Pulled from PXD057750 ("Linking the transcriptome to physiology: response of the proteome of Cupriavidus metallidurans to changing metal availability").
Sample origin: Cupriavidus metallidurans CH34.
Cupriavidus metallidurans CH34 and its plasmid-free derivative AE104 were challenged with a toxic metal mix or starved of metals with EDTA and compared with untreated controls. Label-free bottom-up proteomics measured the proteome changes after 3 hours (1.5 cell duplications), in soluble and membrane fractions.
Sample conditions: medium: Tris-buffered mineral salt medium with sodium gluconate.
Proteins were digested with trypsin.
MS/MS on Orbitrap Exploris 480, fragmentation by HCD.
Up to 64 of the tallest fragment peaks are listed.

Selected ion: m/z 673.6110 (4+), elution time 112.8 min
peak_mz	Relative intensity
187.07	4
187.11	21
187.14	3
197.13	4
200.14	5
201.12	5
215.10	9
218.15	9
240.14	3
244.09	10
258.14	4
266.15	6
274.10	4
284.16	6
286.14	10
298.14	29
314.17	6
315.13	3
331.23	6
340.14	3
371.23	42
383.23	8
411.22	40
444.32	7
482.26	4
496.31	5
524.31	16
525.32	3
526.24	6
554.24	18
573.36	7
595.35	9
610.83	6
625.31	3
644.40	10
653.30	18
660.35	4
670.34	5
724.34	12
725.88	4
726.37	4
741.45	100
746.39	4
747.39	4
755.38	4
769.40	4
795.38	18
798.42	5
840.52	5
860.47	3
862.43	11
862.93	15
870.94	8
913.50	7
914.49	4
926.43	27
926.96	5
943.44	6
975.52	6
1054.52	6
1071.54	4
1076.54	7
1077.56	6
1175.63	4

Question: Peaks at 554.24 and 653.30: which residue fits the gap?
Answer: The interval measures 99.06 and matches valine (V), residue mass 99.07.

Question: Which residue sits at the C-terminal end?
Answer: Residue: lysine (K).

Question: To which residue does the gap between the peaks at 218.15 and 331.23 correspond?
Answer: Observed 113.08, residue mass 113.08, matched to leucine or isoleucine (L/I).

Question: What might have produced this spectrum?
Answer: DVAMHVAAMKPVSLSADQVPAELIAK, 0.99

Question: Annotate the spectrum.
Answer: {"int AD": 187.07, "a_2": 187.11, "int PV": 197.13, "y_2-H2O": 200.14, "y_2-NH3": 201.12, "b_2": 215.10, "y_2": 218.15, "int DQ": 244.09, "a_3": 258.14, "int PVS-H2O": 266.15, "int SAD": 274.10, "int PVS": 284.16, "b_3": 286.14, "int PAE": 298.14, "int AEL": 314.17, "int ADQ": 315.13, "y_3": 331.23, "int AMH": 340.14, "y_7^2": 371.23, "int PAEL": 411.22, "y_4": 444.32, "int PAELI": 524.31, "b_5": 554.24, "y_5": 573.36, "int PAELIA": 595.35, "y_6": 644.40, "b_6": 653.30, "b_7": 724.34, "b_14^2": 725.88, "y_7": 741.45, "b_15^2": 769.40, "b_8": 795.38, "y_8": 840.52, "b_17^2": 862.43, "b_17^2 M+1": 862.93, "b_9": 926.43, "b_10": 1054.52}

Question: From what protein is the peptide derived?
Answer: Elongation factor Ts (tsf, Q1LNF7), residues 174 to 199.